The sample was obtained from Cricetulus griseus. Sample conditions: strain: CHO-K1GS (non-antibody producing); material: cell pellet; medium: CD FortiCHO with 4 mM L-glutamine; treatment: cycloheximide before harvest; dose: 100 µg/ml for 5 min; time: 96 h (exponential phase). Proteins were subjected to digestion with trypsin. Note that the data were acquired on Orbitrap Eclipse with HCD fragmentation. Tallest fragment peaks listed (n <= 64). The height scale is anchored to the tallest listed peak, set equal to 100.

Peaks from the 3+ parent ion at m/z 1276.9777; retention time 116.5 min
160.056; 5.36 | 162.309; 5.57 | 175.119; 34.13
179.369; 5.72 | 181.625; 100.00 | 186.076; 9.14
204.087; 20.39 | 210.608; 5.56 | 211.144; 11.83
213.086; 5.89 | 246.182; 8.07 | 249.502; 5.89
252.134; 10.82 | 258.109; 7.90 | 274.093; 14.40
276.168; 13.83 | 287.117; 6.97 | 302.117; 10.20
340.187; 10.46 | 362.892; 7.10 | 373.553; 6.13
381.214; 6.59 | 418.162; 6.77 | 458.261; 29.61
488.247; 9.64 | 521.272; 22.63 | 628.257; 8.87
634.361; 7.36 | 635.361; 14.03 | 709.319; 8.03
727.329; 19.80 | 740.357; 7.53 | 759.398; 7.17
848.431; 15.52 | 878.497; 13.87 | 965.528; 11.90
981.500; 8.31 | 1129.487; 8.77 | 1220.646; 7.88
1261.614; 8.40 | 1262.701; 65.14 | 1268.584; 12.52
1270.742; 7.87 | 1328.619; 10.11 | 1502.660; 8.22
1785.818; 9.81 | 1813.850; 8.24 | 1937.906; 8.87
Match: EQPGDTVPSAQEDFPSVPLETAASLPSLSPLSTVSFK
Match confidence: tentative
Fragment annotation:
160.056; 5.36 [none] | 162.309; 5.57 [none] | 175.119; 34.13 [none]
179.369; 5.72 [none] | 181.625; 100.00 [none] | 186.076; 9.14 [none]
204.087; 20.39 [none] | 210.608; 5.56 [none] | 211.144; 11.83 [none]
213.086; 5.89 [none] | 246.182; 8.07 [none] | 249.502; 5.89 [none]
252.134; 10.82 [none] | 258.109; 7.90 [b2] | 274.093; 14.40 [none]
276.168; 13.83 [none] | 287.117; 6.97 [none] | 302.117; 10.20 [none]
340.187; 10.46 [int. PLE] | 362.892; 7.10 [none] | 373.553; 6.13 [none]
381.214; 6.59 [y3] | 418.162; 6.77 [none] | 458.261; 29.61 [none]
488.247; 9.64 [none] | 521.272; 22.63 [none] | 628.257; 8.87 [b6]
634.361; 7.36 [none] | 635.361; 14.03 [none] | 709.319; 8.03 [b7-H2O]
727.329; 19.80 [b7] | 740.357; 7.53 [none] | 759.398; 7.17 [none]
848.431; 15.52 [none] | 878.497; 13.87 [y8] | 965.528; 11.90 [y9]
981.500; 8.31 [none] | 1129.487; 8.77 [none] | 1220.646; 7.88 [none]
1261.614; 8.40 [none] | 1262.701; 65.14 [y12] | 1268.584; 12.52 [none]
1270.742; 7.87 [none] | 1328.619; 10.11 [none] | 1502.660; 8.22 [none]
1785.818; 9.81 [none] | 1813.850; 8.24 [none] | 1937.906; 8.87 [none]